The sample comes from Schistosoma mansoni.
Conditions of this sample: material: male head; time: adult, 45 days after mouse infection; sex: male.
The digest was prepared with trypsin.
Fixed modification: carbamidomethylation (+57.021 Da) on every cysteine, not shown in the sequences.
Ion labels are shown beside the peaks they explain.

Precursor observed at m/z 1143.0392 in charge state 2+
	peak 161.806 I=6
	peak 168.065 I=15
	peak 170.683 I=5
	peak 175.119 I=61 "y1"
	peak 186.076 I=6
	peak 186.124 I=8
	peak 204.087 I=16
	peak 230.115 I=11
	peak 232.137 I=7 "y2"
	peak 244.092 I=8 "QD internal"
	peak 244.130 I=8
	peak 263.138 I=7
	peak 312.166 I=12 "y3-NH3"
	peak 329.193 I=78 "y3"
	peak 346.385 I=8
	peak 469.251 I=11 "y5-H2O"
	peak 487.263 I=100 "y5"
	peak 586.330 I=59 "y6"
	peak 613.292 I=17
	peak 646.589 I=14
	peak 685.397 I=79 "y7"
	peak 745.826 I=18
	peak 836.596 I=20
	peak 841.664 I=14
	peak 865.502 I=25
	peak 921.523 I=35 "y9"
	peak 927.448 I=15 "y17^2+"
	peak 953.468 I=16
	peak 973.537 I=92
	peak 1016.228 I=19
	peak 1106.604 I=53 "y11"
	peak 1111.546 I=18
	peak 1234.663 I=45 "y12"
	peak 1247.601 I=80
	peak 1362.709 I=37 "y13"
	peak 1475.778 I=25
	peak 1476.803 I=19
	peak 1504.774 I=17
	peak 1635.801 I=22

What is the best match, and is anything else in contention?
TSQDM[+15.9949]ACLQQGQHVVVGTPGR
Confidence: 0.99
Also possible: none in contention